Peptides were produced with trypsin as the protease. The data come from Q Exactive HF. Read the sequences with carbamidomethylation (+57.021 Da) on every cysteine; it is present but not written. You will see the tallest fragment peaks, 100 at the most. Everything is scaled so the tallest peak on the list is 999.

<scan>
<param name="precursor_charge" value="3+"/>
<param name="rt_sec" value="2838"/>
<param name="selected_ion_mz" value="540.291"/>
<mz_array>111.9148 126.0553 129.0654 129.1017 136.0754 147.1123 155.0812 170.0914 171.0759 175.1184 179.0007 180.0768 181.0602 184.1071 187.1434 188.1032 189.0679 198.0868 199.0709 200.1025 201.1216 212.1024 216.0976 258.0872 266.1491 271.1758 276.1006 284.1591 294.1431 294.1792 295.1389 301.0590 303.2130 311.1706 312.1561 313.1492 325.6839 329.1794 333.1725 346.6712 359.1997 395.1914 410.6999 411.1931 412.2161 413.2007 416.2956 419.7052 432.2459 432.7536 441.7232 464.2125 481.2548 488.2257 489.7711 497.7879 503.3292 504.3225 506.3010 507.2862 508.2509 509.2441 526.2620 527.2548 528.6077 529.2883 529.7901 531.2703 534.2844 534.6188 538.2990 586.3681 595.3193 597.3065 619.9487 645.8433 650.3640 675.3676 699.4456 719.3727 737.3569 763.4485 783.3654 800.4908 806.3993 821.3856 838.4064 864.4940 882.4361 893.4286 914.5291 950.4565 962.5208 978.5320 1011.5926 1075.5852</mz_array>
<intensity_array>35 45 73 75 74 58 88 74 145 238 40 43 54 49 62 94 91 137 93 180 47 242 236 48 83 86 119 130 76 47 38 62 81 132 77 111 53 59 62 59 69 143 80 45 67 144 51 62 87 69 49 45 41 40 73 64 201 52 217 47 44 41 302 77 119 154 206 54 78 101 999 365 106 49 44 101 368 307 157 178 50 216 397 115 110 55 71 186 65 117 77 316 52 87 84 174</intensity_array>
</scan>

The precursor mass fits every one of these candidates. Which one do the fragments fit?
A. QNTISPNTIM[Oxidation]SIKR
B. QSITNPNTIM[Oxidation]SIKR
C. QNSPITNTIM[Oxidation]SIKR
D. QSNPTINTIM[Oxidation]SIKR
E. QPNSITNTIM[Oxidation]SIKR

B - QSITNPNTIM[Oxidation]SIKR. Compare the matched b and y ions: 13 for A, 17 for B, 11 for C, 12 for D and 11 for E.

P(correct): 99%
Annotation:
538.2990  y9 2+
650.3640  y5
586.3681  y5-CH4SO
526.2620  b5-H2O
212.1024  NP internal
175.1184  y1
216.0976  b2
506.3010  y9-CH4SO 2+
763.4485  y6
529.7901  y9-NH3 2+
503.3292  y4
864.4940  y7
1075.5852  y9
699.4456  y6-CH4SO
529.2883  y9-H2O 2+
413.2007  b4-NH3
198.0868  b2-H2O
311.1706  b3-H2O
800.4908  y7-CH4SO
313.1492  TNP internal
595.3193  y10 2+
534.6188  p-NH3 3+
645.8433  y11 2+
188.1032  a2
199.0709  b2-NH3
978.5320  y8
1011.5926  y9-CH4SO
303.2130  y2
534.2844  p-H2O 3+
312.1561  b3-NH3
489.7711  y8 2+
838.4064  b8-H2O
432.7536  y7 2+
412.2161  b4-H2O
329.1794  b3
325.6839  y5 2+
416.2956  y3
737.3569  b7-H2O
184.1071  NP-CO internal
201.1216  SI internal
481.2548  y8-NH3 2+
295.1389  TNP-H2O internal
Further peaks fit a co-eluting peptide: MGSMGSVVGEK (2+, m/z 541.25): y1 147.1123, b2 189.0679, b3 276.1006, y4 432.2459, y7 675.3676, y8 806.3993, y10 950.4565